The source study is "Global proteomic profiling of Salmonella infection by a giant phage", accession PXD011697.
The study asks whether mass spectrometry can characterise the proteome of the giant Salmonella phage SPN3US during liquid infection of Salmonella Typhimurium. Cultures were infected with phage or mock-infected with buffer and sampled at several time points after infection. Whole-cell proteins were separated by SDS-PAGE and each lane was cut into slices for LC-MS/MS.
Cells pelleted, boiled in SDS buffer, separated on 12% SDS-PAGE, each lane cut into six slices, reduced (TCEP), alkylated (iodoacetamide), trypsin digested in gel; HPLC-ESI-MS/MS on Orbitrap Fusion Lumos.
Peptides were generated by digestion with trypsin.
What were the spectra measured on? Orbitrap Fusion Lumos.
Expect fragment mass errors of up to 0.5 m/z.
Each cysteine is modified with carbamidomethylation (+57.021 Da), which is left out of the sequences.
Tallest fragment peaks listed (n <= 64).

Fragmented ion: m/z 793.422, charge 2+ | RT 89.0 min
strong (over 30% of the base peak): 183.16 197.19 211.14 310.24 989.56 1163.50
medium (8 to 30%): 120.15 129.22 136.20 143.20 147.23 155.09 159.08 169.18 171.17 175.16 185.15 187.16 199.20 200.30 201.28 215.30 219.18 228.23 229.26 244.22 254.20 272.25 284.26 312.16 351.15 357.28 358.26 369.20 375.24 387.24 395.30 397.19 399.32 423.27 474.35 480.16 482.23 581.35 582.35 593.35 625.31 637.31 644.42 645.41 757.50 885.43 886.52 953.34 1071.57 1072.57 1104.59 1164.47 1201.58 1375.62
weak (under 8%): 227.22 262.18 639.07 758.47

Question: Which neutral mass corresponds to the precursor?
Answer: Mass (neutral) 1584.829 Da, computed as (m/z − 1.00728) × 2.

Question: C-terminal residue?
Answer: Arginine (R)

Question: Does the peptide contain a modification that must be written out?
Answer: The answer is no.

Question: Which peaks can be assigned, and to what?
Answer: 175.16 is y1 +R | 637.31 is y4 +WFE | 953.34 is y7 +NSD | 1163.50 is y9 +PL | 582.35 is y9++ | 639.07 is y10++ +I | 1375.62 is y11 +V | 211.14 is b2 +IP | 310.24 is b3 +V | 423.27 is b4 +I | 183.16 is a2 | 395.30 is a4 | 120.15 is imm. F | 159.08 is imm. W | 1164.47 is y9 isotope

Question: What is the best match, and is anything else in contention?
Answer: IPVIPLNSDWFER - 0.99